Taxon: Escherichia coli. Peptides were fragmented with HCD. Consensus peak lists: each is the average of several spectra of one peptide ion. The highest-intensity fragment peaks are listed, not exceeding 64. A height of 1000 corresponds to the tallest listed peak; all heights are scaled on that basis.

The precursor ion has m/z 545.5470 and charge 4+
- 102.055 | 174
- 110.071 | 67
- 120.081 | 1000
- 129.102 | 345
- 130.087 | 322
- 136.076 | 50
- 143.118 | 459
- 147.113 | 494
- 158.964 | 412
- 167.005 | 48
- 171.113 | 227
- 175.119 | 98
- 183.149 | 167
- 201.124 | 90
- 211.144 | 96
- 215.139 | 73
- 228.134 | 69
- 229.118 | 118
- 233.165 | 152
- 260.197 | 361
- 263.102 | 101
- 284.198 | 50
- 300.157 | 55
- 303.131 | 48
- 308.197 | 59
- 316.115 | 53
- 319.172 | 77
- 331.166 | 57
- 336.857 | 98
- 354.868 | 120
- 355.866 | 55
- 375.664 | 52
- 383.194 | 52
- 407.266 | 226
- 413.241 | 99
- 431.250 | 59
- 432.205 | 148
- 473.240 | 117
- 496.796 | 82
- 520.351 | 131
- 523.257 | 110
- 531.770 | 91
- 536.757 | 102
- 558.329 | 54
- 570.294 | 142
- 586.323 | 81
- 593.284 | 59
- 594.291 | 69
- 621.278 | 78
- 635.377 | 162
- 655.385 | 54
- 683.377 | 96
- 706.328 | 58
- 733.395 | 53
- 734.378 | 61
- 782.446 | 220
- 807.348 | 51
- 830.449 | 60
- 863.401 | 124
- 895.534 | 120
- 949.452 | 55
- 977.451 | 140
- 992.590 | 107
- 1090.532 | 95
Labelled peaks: 147.113 y1+; 260.197 y2+; 407.266 y3+; 520.351 y4+; 635.377 y5+; 782.446 y6+; 895.534 y7+; 992.590 y8+; 496.796 y8++; 171.113 b2+; 284.198 b3+; 413.241 b4+; 1090.532 b10+; 129.102 y1-H2O+; 130.087 y1-NH3+; 143.118 a2+; 183.149 internal-PL-CO; 201.124 internal-DL-CO; 211.144 internal-PL; 228.134 internal-LN; 229.118 internal-DL; 263.102 internal-FD; 300.157 internal-GIE; 308.197 internal-PPL; 473.240 internal-PLFD; 523.257 internal-FDLF; 570.294 internal-PPLFD; 586.323 internal-PLFDL; 683.377 internal-PPLFDL; 733.395 internal-PLFDLF; 102.055 E immonium; 120.081 F immonium
Leading candidate: LGIEEGIELNPPLFDLFLK, carrying a sodium ion in place of a proton (+21.982 Da) at an undetermined site, probability 99%
From protein: Phosphoribosylaminoimidazole-succinocarboxamide synthase (purC, P0A7D7)
Location: 105-123
Organism: Escherichia coli